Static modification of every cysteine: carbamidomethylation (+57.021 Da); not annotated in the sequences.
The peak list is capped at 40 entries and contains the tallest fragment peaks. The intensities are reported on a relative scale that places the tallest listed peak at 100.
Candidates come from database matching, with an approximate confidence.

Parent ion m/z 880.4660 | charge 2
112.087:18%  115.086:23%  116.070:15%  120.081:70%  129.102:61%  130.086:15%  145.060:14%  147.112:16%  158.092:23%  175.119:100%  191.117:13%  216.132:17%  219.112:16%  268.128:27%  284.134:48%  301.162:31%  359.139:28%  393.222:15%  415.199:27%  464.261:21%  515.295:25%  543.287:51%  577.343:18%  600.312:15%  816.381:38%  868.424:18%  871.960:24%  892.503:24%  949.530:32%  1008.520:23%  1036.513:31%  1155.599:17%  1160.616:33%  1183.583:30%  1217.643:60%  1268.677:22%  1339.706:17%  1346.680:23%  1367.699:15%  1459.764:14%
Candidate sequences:
- GSRLEGPNGPAFLAFAR | 0.99
Monoisotopic mass: 1758.9166 Da; Precursor error: +0.5 ppm; Intensity explained: 71%; Precursor neutral mass: 1758.917 Da; Residues the ladder does not order: G1-S2, P7-N8, P10-A11, F15-A16
Annotated peaks: 175.119 (y1 +R), 393.222 (y3 +FA), 464.261 (y4 +A), 577.343 (y5 +L), 892.503 (y8 +PAF), 949.530 (y9 +G), 1160.616 (y11 +PN), 1217.643 (y12 +G), 1346.680 (y13 +E), 1459.764 (y14 +L), 145.060 (b2 +GS), 301.162 (b3 +R), 543.287 (b5 +LE), 600.312 (b6 +G), 868.424 (b9 +PNG), 1036.513 (b11 +PA), 1183.583 (b12 +F), 1367.699 (b14 +LA), 158.092 (y1-NH3), 284.134 (b3-NH3), 515.295 (a5), 1008.520 (a11), 1339.706 (a14), 191.117 (internal AF-CO), 219.112 (internal AF), 112.087 (imm(R-NH3)), 120.081 (imm(F))

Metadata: The sample: run type: standard. Tandem mass spectra were obtained by HCD. The peptides are synthetic standards.